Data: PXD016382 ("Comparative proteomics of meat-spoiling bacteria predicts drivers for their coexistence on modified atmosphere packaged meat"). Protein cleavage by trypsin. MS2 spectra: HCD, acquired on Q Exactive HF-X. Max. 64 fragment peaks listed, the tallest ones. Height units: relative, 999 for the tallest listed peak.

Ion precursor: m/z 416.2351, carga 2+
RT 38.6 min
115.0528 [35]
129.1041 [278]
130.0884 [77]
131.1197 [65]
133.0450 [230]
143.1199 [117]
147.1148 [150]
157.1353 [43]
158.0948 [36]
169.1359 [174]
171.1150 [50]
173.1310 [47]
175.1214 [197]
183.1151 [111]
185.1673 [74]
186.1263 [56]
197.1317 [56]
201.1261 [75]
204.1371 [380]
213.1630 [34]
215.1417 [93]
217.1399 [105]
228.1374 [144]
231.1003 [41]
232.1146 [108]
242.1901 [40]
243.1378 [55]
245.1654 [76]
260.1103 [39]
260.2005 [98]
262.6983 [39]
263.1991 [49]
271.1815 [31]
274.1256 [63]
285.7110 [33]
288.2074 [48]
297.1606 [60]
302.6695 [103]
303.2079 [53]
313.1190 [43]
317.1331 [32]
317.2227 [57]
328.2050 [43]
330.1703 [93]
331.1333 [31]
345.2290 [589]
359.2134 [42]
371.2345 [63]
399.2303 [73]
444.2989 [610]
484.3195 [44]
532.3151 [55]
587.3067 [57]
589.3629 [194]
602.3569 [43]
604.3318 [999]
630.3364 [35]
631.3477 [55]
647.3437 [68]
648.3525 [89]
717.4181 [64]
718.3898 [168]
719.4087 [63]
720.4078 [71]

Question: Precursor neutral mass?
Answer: Applying (m/z − 1.00728) × 2 yields 830.456 Da.

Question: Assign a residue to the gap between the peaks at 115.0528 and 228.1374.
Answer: The gap comes to 113.0846. The residue that fits is leucine or isoleucine (L/I), residue mass 113.0841.

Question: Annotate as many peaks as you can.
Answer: 175.1214 y1+ +R, 288.2074 y2+ +I, 345.2290 y3+ +G, 444.2989 y4+ +V, 604.3318 y5+ +C(cam), 302.6695 y5++, 717.4181 y6+ +L, 359.2134 y6++, 115.0528 b2+ +GG, 228.1374 b3+ +L, 158.0948 y1-NH3+, 271.1815 y2-NH3+, 328.2050 y3-NH3+, 587.3067 y5-NH3+, 143.1199 internal GL-CO, 171.1150 internal GL, 232.1146 internal C(cam)V-CO, 260.1103 internal C(cam)V, 274.1256 internal LC(cam), 317.1331 internal C(cam)VG, 133.0450 C(cam) immonium

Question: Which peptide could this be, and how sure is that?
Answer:
1. GGLC(cam)VGIR (99%)

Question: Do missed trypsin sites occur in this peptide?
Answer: Count: 0.

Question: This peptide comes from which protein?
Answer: ATP-dependent 6-phosphofructokinase (pfkA, A0A2R8A0G9, Carnobacterium divergens), residues 280 to 287; it is shared, with other genes numbering 1.